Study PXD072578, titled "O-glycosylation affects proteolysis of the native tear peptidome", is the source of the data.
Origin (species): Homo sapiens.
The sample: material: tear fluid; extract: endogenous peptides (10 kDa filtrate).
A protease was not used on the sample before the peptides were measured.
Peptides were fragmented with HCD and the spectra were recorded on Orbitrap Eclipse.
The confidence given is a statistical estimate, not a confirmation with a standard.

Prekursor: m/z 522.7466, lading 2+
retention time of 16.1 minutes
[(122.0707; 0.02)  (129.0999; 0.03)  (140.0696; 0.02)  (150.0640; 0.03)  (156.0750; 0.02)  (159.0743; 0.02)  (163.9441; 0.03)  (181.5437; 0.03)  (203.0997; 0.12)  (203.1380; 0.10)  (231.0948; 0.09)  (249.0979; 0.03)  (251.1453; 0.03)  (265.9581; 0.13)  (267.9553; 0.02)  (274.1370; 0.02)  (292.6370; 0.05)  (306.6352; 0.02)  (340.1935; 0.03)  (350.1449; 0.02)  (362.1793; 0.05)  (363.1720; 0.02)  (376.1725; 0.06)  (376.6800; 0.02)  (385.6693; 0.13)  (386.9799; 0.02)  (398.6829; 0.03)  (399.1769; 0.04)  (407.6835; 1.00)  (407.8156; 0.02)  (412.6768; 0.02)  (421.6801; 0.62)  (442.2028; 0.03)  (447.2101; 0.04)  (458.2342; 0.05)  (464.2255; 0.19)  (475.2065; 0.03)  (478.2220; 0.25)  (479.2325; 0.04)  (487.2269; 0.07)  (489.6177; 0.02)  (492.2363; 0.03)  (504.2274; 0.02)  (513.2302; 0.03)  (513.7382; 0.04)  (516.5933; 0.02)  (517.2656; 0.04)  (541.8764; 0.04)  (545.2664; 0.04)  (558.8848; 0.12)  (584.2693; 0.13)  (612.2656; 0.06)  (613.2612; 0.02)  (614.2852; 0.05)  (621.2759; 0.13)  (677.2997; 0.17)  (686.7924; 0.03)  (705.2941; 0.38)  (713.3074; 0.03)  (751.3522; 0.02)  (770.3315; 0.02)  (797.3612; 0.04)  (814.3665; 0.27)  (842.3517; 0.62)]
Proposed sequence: TEARSC(cam)HLA
P(correct): 99%
Mass error: -3.0 ppm
Share of listed intensity explained: 44%
Cleavages seen: 6 of 8
Organism: Homo sapiens
Residues whose order the peaks leave open: T1-E2, A3-R4
Peaks accounted for:
[(122.0707; 0.02)(unassigned)  (129.0999; 0.03)(unassigned)  (140.0696; 0.02)(unassigned)  (150.0640; 0.03)(unassigned)  (156.0750; 0.02)(unassigned)  (159.0743; 0.02)(unassigned)  (163.9441; 0.03)(unassigned)  (181.5437; 0.03)(unassigned)  (203.0997; 0.12)(a2)  (203.1380; 0.10)(y2)  (231.0948; 0.09)(b2)  (249.0979; 0.03)(unassigned)  (251.1453; 0.03)(unassigned)  (265.9581; 0.13)(unassigned)  (267.9553; 0.02)(unassigned)  (274.1370; 0.02)(a3)  (292.6370; 0.05)(unassigned)  (306.6352; 0.02)(unassigned)  (340.1935; 0.03)(y3)  (350.1449; 0.02)(unassigned)  (362.1793; 0.05)(unassigned)  (363.1720; 0.02)(unassigned)  (376.1725; 0.06)(unassigned)  (376.6800; 0.02)(unassigned)  (385.6693; 0.13)(unassigned)  (386.9799; 0.02)(unassigned)  (398.6829; 0.03)(unassigned)  (399.1769; 0.04)(unassigned)  (407.6835; 1.00)(unassigned)  (407.8156; 0.02)(unassigned)  (412.6768; 0.02)(b7-18^2)  (421.6801; 0.62)(b7^2)  (442.2028; 0.03)(unassigned)  (447.2101; 0.04)(unassigned)  (458.2342; 0.05)(b4)  (464.2255; 0.19)(unassigned)  (475.2065; 0.03)(ARSC(cam) internal)  (478.2220; 0.25)(b8^2)  (479.2325; 0.04)(unassigned)  (487.2269; 0.07)(unassigned)  (489.6177; 0.02)(unassigned)  (492.2363; 0.03)(unassigned)  (504.2274; 0.02)(unassigned)  (513.2302; 0.03)(unassigned)  (513.7382; 0.04)(prec-18^2)  (516.5933; 0.02)(unassigned)  (517.2656; 0.04)(unassigned)  (541.8764; 0.04)(unassigned)  (545.2664; 0.04)(b5)  (558.8848; 0.12)(unassigned)  (584.2693; 0.13)(unassigned)  (612.2656; 0.06)(unassigned)  (613.2612; 0.02)(unassigned)  (614.2852; 0.05)(unassigned)  (621.2759; 0.13)(unassigned)  (677.2997; 0.17)(a6)  (686.7924; 0.03)(unassigned)  (705.2941; 0.38)(b6)  (713.3074; 0.03)(unassigned)  (751.3522; 0.02)(unassigned)  (770.3315; 0.02)(unassigned)  (797.3612; 0.04)(y7-17)  (814.3665; 0.27)(unassigned)  (842.3517; 0.62)(b7)]